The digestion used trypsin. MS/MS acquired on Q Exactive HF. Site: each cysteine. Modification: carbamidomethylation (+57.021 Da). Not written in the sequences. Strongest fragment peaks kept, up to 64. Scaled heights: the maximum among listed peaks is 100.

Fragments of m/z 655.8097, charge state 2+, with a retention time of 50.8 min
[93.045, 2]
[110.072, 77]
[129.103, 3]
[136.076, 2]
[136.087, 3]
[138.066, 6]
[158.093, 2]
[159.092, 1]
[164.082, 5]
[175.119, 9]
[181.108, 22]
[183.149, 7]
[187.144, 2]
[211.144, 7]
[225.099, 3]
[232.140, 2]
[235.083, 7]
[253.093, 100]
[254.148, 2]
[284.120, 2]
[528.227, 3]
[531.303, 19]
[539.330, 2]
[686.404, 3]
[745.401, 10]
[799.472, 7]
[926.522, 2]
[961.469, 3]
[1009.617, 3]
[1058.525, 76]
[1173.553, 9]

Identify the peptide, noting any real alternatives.
HDPTDVDWLGR
Confidence: 0.99

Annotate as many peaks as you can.
y1 175.119
y2 232.140
y4 531.303
y6 745.401
y8 961.469
y9 1058.525
y10 1173.553
b2 253.093
y1-NH3 158.093
b2-H2O 235.083
a2 225.099
internal PTDVD 528.227
imm. H 110.072
imm. W 159.092

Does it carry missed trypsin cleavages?
There are none.

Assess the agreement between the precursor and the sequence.
The error is -0.2 ppm, given a calculated m/z of 655.8098.

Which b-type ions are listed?
b2.